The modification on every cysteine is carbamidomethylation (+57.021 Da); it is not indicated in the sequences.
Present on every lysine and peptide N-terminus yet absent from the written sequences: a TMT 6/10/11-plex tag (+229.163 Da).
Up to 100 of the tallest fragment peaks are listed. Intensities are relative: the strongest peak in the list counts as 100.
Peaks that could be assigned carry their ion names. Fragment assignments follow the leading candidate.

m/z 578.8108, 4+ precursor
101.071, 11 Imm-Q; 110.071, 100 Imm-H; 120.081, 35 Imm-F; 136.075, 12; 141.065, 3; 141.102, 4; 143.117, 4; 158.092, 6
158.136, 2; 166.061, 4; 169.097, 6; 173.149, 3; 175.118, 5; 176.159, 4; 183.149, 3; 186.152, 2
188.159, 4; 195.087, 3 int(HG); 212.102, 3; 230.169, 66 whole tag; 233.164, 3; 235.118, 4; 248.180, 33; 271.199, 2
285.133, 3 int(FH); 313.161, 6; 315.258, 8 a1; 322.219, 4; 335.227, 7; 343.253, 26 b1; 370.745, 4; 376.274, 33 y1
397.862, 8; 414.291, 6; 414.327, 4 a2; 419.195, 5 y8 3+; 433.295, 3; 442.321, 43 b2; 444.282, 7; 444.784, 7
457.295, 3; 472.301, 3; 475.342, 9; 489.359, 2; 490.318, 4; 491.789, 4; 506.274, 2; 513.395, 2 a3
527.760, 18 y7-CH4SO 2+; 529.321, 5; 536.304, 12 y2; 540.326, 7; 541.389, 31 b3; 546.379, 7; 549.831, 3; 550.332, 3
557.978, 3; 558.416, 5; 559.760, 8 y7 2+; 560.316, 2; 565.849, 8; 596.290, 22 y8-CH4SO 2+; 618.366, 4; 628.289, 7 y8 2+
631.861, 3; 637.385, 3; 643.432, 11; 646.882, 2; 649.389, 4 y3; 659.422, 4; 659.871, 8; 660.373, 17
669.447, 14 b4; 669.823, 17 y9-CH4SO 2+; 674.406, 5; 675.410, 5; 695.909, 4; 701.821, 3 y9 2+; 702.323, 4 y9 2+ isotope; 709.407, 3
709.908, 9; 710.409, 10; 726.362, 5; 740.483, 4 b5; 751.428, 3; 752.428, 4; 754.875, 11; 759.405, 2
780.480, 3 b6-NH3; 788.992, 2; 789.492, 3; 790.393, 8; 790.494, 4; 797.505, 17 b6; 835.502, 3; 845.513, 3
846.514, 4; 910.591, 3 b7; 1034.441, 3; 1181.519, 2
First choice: LVVQAGLFHGNEM(ox)LCK plus a sodium ion in place of a proton (+21.982 Da), site not determined
Confidence in the match: 90%
Other contenders: n/a
Neutral mass: 2311.214 Da

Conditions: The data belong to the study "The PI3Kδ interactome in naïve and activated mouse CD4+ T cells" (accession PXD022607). Sample: Mus musculus. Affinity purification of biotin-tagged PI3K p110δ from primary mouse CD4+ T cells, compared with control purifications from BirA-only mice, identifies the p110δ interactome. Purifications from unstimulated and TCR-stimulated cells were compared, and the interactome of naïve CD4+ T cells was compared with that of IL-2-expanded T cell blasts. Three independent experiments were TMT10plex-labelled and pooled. Sample conditions: material: CD4+ T cell blasts; extract: streptavidin affinity purification; mixed: p110δ-AviTag vs control pull-down, unstimulated vs TCR-stimulated. The protein sample was treated with trypsin for digestion. MS instrument: Q Exactive Plus | fragmentation: HCD.